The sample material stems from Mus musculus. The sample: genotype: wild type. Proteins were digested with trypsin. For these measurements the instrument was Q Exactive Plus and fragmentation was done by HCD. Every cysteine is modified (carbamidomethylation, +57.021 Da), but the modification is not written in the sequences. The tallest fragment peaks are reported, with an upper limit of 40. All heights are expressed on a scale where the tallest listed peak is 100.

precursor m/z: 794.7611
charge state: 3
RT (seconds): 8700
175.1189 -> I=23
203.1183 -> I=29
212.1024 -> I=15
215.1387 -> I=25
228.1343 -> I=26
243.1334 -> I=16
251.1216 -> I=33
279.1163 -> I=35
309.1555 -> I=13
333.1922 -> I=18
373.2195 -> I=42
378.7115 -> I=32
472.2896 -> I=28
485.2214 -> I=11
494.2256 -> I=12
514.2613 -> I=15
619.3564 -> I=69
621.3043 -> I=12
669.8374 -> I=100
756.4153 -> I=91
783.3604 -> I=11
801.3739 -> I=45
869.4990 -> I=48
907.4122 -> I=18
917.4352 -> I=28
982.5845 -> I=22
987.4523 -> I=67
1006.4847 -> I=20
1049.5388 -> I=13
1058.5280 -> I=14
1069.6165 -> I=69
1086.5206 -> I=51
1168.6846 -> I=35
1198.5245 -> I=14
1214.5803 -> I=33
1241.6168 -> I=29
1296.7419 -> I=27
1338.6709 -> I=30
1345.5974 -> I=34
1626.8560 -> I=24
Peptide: LREDEGTWVQVSLLHFVPTR
Reliability: near certain
Close rivals: n/a
Mods: none | Elemental formula: C108H168N30O31 | Bond coverage: 13 of 19 | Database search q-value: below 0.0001 | Precursor neutral mass: 2381.261 Da | Stretches of unproven order: L1-D4, E5-T7, P18-T19
Assignments:
175.1189	y1
228.1343	y4-NH3++
373.2195	y3
378.7115	y6++
472.2896	y4
485.2214	b8-H2O++
494.2256	b8++
514.2613	b4
619.3564	y5
756.4153	y6
783.3604	b7-H2O
801.3739	b7
869.4990	y7
982.5845	y8
987.4523	b8
1058.5280	a9
1069.6165	y9
1086.5206	b9
1168.6846	y10
1214.5803	b10
1296.7419	y11
1626.8560	b14